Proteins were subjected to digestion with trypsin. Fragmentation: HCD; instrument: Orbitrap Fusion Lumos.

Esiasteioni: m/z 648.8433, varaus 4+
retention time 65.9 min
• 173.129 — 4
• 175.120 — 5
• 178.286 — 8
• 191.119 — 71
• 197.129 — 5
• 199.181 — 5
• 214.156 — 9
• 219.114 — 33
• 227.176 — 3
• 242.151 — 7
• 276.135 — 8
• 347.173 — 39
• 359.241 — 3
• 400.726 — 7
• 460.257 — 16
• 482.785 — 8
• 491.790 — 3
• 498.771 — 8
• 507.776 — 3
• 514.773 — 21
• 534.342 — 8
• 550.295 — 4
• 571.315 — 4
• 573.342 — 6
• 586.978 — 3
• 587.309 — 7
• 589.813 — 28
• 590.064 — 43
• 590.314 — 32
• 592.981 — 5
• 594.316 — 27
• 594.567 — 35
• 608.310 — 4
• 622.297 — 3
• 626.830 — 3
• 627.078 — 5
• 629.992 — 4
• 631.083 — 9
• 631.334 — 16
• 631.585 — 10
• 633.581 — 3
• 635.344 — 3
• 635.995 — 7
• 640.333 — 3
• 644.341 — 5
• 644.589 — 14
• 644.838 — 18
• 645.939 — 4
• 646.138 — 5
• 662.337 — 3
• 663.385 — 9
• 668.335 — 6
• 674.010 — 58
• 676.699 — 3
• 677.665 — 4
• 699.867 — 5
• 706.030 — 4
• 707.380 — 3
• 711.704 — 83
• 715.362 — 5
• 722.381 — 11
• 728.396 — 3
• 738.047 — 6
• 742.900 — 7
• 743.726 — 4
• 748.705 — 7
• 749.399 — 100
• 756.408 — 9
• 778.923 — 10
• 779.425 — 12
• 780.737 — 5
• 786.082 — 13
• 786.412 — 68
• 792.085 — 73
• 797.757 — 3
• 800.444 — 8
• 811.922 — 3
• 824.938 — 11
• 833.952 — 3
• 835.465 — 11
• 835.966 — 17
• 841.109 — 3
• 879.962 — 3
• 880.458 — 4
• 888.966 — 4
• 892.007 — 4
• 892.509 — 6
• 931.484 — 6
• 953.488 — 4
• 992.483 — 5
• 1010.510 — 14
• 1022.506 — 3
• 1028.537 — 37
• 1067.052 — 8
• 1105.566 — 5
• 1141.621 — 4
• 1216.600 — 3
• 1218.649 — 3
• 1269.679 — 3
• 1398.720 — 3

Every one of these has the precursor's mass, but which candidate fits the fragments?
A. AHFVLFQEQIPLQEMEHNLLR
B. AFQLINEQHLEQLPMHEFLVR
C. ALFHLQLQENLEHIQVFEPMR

It's B: AFQLINEQHLEQLPMHEFLVR.

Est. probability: 0.99
Fragment ions: 175.120 -> y1, 534.342 -> y4, 663.385 -> y5, 800.444 -> y6, 400.726 -> y6 2+, 931.484 -> y7, 1028.537 -> y8, 514.773 -> y8 2+, 1141.621 -> y9, 571.315 -> y9 2+, 1269.679 -> y10, 635.344 -> y10 2+, 1398.720 -> y11, 699.867 -> y11 2+, 756.408 -> y12 2+, 824.938 -> y13 2+, 550.295 -> y13 3+, 888.966 -> y14 2+, 592.981 -> y14 3+, 953.488 -> y15 2+, 635.995 -> y15 3+, 1010.510 -> y16 2+, 674.010 -> y16 3+, 1067.052 -> y17 2+, 711.704 -> y17 3+, 749.399 -> y18 3+, 792.085 -> y19 3+, 594.316 -> y19 4+, 841.109 -> y20 3+, 631.083 -> y20 4+, 219.114 -> b2, 347.173 -> b3, 460.257 -> b4, 573.342 -> b5, 662.337 -> b11 2+, 626.830 -> y10-NH3 2+, 879.962 -> y14-H2O 2+, 880.458 -> y14-NH3 2+, 191.119 -> a2, 644.341 -> p-H2O 4+, 644.589 -> p-NH3 4+, 199.181 -> int LI-CO, 214.156 -> int QL-CO, 227.176 -> int LI, 242.151 -> int QL, 276.135 -> int FQ, 594.567 -> y19 4+ M+1, 631.334 -> y20 4+ M+1, 631.585 -> y20 4+ M+2, 644.838 -> p-NH3 4+ M+1